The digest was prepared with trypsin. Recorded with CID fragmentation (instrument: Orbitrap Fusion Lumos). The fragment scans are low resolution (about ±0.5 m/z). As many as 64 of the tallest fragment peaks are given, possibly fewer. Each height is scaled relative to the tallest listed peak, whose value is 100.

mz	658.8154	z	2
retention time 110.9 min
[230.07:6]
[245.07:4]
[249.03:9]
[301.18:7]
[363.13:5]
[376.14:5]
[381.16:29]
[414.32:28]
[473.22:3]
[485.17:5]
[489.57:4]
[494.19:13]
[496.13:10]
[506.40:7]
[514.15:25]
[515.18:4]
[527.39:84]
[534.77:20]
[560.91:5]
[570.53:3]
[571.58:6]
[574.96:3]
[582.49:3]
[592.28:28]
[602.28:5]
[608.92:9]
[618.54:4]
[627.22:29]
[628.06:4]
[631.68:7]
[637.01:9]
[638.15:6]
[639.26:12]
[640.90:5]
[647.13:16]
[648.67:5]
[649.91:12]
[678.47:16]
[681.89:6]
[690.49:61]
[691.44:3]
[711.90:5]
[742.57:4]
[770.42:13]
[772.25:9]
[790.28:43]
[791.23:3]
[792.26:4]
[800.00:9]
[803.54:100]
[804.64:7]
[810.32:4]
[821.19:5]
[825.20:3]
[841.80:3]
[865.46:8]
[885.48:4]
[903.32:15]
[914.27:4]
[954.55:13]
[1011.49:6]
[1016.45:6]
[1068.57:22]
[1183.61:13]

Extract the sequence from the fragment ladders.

The 2+ precursor at m/z 658.8154 corresponds to a neutral mass of 1315.616 Da.

With water plus a proton (19.018) as the starting point, the y ladder from the C-terminus reads:
y2 249.03: +230.01 = a mass that would fit D + D, or E + T, or M + V
y? 363.13: +114.10 = maybe N, or G + G
y? 514.15: +151.02 = residues left unassigned
y? 627.22: +113.07 = L/I
y? 790.28: +163.06 = Y
y? 903.32: +113.04 = L/I
y? 1016.45: +113.13 = L/I
Last y ion to whole peptide (MH+): 300.17 = A with the terminal +229.16

We read the b series from the N-terminus, starting from a proton (1.007):
b1 301.18: +300.17 = A with the terminal +229.16
b2 414.32: +113.14 = L/I
b3 527.39: +113.07 = L/I
b4 690.49: +163.10 = Y
b5 803.54: +113.05 = L/I
b? 954.55: +151.01 = residues left unassigned
b? 1011.49: +56.94 = G
b? 1068.57: +57.08 = G
b? 1183.61: +115.04 = D
Going from the last b ion to the whole peptide (MH+ minus water): 115.00 = D

That gives (tmt)-ALLYL<151.01>GGDD; these steps do not settle the rest. Leu and Ile weigh the same, so both are written L.

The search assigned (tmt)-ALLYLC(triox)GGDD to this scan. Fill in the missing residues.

Gap 151.01 -> C(triox) (150.994)
Its calculated mass is 1315.617 Da, and the precursor gives 1315.616.

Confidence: highly likely, 90%
Fragment assignments:
- 249.03: y2
- 301.18: b1
- 363.13: y4
- 414.32: b2
- 496.13: y5-H2O
- 514.15: y5
- 515.18: y5 isotope
- 527.39: b3
- 627.22: y6
- 628.06: y6 isotope
- 649.91: p-H2O++
- 690.49: b4
- 691.44: b4 isotope
- 772.25: y7-H2O
- 790.28: y7
- 791.23: y7 isotope
- 803.54: b5
- 804.64: b5 isotope
- 903.32: y8
- 954.55: b6
- 1011.49: b7
- 1016.45: y9
- 1068.57: b8
- 1183.61: b9